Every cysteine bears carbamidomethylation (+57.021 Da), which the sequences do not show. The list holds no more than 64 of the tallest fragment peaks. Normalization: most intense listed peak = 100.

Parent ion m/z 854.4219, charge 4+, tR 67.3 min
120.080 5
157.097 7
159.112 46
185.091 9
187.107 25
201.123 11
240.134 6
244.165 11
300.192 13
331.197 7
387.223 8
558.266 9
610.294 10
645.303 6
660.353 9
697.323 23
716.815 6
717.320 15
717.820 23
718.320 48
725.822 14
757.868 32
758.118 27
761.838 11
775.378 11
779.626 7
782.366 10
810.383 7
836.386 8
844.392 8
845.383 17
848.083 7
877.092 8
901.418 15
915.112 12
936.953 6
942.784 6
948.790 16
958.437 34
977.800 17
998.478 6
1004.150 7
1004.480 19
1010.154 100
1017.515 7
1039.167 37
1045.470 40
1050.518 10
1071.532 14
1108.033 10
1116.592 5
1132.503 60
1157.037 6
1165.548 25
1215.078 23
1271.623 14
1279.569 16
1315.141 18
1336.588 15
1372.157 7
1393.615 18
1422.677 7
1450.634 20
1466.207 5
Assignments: [(244.165, "y2"), (331.197, "y3"), (660.353, "y6"), (775.378, "y7"), (1017.515, "y9"), (1116.592, "y10"), (936.953, "y16^2"), (1050.518, "y18^2"), (1108.033, "y19^2"), (1165.548, "y20^2"), (1215.078, "y21^2"), (810.383, "y21^3"), (1271.623, "y22^2"), (848.083, "y22^3"), (1315.141, "y23^2"), (877.092, "y23^3"), (1372.157, "y24^2"), (915.112, "y24^3"), (1422.677, "y25^2"), (948.790, "y25^3"), (1466.207, "y26^2"), (977.800, "y26^3"), (1010.154, "y27^3"), (1039.167, "y28^3"), (779.626, "y28^4"), (187.107, "b2"), (300.192, "b3"), (387.223, "b4"), (157.097, "y3-H2O^2"), (1157.037, "y20-NH3^2"), (159.112, "a2"), (185.091, "int. SP"), (201.123, "int. LS")]
Interpretation: SVLSPSTNSLVDDQVRNENNEVNKDISESPK (secure)
Elemental formula: C140H232N42O57 | Precursor mass error: +1.1 ppm | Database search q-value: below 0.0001 | Organism: Pisum sativum | Stretches of unproven order: S1-V2, Q14-V15, R16-E21, N23-K24, I26-E28, P30-K31

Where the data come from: Taxon: Lathyrus oleraceus. Recorded for this sample: material: chloroplast membrane fraction; extract: sucrose gradient membrane fraction, in-gel tryptic digest. The proteins were cleaved with trypsin. The peptides were measured on Orbitrap Eclipse.